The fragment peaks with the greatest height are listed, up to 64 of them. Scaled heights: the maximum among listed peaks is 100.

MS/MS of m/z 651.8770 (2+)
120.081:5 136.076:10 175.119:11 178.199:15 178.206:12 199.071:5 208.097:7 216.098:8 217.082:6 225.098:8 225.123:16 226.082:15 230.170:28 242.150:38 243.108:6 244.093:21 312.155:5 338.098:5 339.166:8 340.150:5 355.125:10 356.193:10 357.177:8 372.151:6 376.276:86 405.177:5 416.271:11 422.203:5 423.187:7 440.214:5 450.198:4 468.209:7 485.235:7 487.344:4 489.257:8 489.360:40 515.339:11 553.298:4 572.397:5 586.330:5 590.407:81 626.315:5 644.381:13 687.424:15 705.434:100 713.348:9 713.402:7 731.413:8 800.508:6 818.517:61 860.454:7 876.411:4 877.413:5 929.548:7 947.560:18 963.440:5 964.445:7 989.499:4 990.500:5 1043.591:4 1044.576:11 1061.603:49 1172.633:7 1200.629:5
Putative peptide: LQNELDTLK(tmt)
Assignment confidence: 99%
Close rivals: -
PTMs: a TMT 6/10/11-plex tag on K9
Formula: C54[13C]4H100N13[15N]O19
Calculated monoisotopic mass: 1301.7394 Da
Precursor mass error: +0.1 ppm
Bonds covered: 7 of 8
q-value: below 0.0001
Protein: CAP-Gly domain-containing linker protein 1 (Clip1, Q922J3)
Protein's organism: Mus musculus
Residues whose order the peaks leave open: L1-Q2
Peaks accounted for:
120.081 5 ?
136.076 10 ?
175.119 11 ?
178.199 15 ?
178.206 12 ?
199.071 5 int DT-H2O
208.097 7 ?
216.098 8 int NE-CO
217.082 6 int DT
225.098 8 ?
225.123 16 b2-NH3
226.082 15 int NE-H2O
230.170 28 intact tag
242.150 38 b2
243.108 6 int QN
244.093 21 int NE
312.155 5 ?
338.098 5 ?
339.166 8 b3-NH3
340.150 5 ?
355.125 10 ?
356.193 10 b3
357.177 8 int NEL
372.151 6 int QNE
376.276 86 y1
405.177 5 ?
416.271 11 ?
422.203 5 ?
423.187 7 ?
440.214 5 ?
450.198 4 ?
468.209 7 b4-NH3
485.235 7 b4
487.344 4 ?
489.257 8 ?
489.360 40 y2
515.339 11 ?
553.298 4 ?
572.397 5 y3-H2O
586.330 5 y8-H2O++
590.407 81 y3
626.315 5 ?
644.381 13 ?
687.424 15 y4-H2O
705.434 100 y4
713.348 9 b6
713.402 7 ?
731.413 8 ?
800.508 6 y5-H2O
818.517 61 y5
860.454 7 ?
876.411 4 ?
877.413 5 ?
929.548 7 y6-H2O
947.560 18 y6
963.440 5 ?
964.445 7 ?
989.499 4 ?
990.500 5 ?
1043.591 4 y7-H2O
1044.576 11 y7-NH3
1061.603 49 y7
1172.633 7 y8-NH3
1200.629 5 ?

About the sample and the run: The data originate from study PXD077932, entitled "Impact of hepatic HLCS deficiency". The biological source of the sample is Mus musculus. Sample details: run type: fraction series; material: liver; genotype: Hlcs floxed; time: 24 h fasted; tmt mix: eGFP-injected control and iCre-injected Hlcs liver knockout; fraction: 21. The proteins had been digested by trypsin. Mass spectrometer Orbitrap Fusion Lumos, fragmentation HCD.